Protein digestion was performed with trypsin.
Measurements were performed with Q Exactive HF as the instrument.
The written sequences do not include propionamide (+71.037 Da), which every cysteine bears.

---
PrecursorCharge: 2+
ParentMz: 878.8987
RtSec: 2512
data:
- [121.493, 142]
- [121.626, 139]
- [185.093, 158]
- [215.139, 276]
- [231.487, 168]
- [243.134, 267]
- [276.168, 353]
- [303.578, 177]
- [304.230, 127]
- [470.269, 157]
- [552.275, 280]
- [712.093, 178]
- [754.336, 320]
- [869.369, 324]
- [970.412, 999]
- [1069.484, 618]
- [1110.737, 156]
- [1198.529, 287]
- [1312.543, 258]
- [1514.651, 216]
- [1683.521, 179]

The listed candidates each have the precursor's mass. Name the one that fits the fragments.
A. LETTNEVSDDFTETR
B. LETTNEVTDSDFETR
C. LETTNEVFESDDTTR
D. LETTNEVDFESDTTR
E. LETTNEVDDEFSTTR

B
Series b and y, matched ions: 7 for A, 10 for B, 7 for C, 7 for D and 7 for E.

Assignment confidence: 99%
Fragment matches:
215.139,a2
243.134,b2
276.168,y2
552.275,y4
754.336,y6
869.369,y7
970.412,y8
1069.484,y9
1198.529,y10
1312.543,y11
1514.651,y13